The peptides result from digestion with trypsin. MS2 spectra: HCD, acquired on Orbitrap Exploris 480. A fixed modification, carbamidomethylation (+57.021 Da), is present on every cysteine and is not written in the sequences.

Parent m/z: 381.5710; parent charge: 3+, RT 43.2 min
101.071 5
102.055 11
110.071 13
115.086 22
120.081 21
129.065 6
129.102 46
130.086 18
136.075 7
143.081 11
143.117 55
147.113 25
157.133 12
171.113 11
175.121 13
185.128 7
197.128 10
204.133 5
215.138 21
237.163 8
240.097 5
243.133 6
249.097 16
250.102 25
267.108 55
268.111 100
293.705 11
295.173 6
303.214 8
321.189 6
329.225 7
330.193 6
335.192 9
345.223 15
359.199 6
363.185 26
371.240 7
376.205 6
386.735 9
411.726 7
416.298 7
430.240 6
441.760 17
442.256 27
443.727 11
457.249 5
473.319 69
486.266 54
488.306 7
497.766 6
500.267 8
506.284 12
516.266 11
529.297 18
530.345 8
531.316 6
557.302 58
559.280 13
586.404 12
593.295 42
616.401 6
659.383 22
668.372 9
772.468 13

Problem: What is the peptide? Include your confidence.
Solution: {"RTLDALGLRK": "99%"}

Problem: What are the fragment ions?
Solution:
- y1-H2O, 129.102
- y1-NH3, 130.086
- y1, 147.113
- y4^2, 237.163
- y5^2, 293.705
- y2, 303.214
- y6^2, 329.225
- b3, 371.240
- y7^2, 386.735
- y3, 416.298
- y4, 473.319
- b4, 486.266
- b5, 557.302
- y5, 586.404
- y7, 772.468

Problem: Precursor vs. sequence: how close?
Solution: Computed m/z 381.5717, giving -1.7 ppm error.

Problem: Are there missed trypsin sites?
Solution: Total missed: 2 (after R1 and R9).